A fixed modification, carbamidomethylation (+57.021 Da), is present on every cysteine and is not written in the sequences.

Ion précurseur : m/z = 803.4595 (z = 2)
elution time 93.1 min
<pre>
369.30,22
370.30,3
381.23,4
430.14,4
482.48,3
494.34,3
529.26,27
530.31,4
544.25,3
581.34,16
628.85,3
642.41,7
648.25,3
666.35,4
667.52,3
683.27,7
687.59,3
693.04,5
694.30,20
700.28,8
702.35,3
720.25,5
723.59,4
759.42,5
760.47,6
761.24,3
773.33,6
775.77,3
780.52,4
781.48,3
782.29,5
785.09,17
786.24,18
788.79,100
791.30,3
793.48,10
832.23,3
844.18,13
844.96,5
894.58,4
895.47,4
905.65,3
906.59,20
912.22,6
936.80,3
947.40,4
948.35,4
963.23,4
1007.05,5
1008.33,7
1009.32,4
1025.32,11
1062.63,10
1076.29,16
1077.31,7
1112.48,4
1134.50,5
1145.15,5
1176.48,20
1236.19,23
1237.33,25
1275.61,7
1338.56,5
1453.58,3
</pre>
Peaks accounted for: 381.23 = y3, 581.34 = y5, 694.30 = y6, 793.48 = y7, 906.59 = y8, 1062.63 = y10, 1176.48 = y11, 1275.61 = y12, 702.35 = y13²⁺, 430.14 = b4, 544.25 = b5, 700.28 = b7, 1025.32 = b10, 1112.48 = b11, 1338.56 = b13, 1453.58 = b14, 683.27 = b7-NH3, 895.47 = b9-NH3, 1008.33 = b10-NH3, 1009.32 = b10-NH3+i
Match: SDQVNGVLVLSLLDK[Label:13C(6)]
Certainty: almost certain
Calculated mass: 1604.9081 Da
Precursor mass error: -2.3 ppm
Share of listed intensity explained: 29%
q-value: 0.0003
From protein: Caveolae-associated protein 1 (Cavin1, O54724)
Residues: 48-62
Taxon: Mus musculus
Neutral mass: 1604.904 Da

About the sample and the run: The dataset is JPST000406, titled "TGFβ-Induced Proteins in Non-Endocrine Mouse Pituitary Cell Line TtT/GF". Sample: Mus musculus. Sample conditions: strain: TtT/GF; material: cultured cells; silac mix: vehicle (light) and TGFβ (heavy); fraction: fraction 2. Digest: trypsin. Which instrument? LTQ Orbitrap. Fragments were measured at unit resolution, so match them within 0.5 m/z.